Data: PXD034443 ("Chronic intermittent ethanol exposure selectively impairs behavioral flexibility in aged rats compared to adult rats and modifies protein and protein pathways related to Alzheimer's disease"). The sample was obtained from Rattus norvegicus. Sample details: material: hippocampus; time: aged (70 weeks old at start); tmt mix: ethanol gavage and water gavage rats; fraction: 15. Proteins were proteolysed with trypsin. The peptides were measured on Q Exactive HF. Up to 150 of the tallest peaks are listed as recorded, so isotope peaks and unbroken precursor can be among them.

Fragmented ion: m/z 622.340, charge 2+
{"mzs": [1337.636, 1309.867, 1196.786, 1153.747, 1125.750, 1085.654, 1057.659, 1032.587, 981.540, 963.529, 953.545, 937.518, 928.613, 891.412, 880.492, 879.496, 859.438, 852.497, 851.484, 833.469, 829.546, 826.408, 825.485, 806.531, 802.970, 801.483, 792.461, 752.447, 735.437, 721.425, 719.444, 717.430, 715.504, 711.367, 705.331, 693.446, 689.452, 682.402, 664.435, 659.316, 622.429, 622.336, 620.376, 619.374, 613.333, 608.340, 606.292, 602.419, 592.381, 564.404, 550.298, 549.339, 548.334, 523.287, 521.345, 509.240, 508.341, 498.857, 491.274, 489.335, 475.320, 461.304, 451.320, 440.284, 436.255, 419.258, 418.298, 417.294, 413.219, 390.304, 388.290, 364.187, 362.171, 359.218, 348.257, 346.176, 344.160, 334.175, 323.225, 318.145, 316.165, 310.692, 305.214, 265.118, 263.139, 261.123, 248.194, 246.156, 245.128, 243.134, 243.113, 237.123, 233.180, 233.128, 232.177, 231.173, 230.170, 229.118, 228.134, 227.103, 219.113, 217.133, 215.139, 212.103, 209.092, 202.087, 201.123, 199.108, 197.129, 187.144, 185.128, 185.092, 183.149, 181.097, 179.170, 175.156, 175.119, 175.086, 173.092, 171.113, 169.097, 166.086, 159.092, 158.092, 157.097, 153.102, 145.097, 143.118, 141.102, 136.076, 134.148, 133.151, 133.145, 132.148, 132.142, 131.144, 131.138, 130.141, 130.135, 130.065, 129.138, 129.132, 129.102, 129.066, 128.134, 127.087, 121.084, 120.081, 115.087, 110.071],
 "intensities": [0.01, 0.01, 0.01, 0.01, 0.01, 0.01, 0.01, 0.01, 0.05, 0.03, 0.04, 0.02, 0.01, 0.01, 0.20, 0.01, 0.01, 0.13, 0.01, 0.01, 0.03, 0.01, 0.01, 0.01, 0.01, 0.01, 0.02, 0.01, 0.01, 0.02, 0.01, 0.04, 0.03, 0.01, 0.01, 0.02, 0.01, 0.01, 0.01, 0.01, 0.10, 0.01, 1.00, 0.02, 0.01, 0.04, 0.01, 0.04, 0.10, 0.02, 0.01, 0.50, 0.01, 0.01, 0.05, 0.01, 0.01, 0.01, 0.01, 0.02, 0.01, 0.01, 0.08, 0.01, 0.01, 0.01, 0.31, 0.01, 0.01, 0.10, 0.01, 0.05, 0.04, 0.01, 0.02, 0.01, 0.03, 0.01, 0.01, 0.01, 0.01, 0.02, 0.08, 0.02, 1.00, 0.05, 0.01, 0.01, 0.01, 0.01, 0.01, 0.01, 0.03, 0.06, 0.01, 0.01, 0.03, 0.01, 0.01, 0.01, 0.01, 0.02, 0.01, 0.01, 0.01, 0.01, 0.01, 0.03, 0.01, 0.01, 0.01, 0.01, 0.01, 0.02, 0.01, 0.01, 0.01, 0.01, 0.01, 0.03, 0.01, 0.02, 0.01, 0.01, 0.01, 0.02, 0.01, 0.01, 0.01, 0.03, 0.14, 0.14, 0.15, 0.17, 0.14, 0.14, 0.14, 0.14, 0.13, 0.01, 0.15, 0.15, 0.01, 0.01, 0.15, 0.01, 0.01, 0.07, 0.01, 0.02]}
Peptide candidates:
- [TMTpro]-LMAPYTPF (confidence 99%)
Modifications: a TMTpro tag on the N-terminus
Calculated monoisotopic mass: 1242.6643 Da
Share of listed intensity explained: 85%
Bond coverage: 7 of 7
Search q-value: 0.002
Taxon: Rattus norvegicus
Neutral mass: 1242.665 Da
Cleavage: one end was not made by the enzyme
Order taken from the database: none
What each peak is:
  263.139 y2
  620.376 b3
  549.339 b2
  418.298 b1
  880.492 b5
  132.148 reporter
  133.145 reporter
  128.134 reporter
  129.132 reporter
  129.138 reporter
  131.138 reporter
  134.148 reporter
  133.151 reporter
  130.141 reporter
  131.144 reporter
  132.142 reporter
  130.135 reporter
  852.497 a5
  390.304 a1
  592.381 a3
  305.214 intact tag
  120.081 immonium F
  233.128 internal PY-CO
  981.540 b6
  261.123 internal PY
  364.187 y3
  521.345 a2
  717.430 b4
  362.171 internal PYT
  953.545 a6
  344.160 internal PYT-H2O
  963.529 b6-H2O
  199.108 internal TP
  171.113 internal TP-CO
  136.076 immonium Y
  166.086 y1
  265.118 internal YT
  181.097 internal TP-H2O
  346.176 y3-H2O
  606.292 y5-H2O
  622.336 prec^2
  509.240 y4-H2O
  169.097 internal AP
  613.333 prec-H2O^2
  121.084 immonium F isotope
  141.102 internal AP-CO
  237.123 internal YT-CO
  245.128 y2-H2O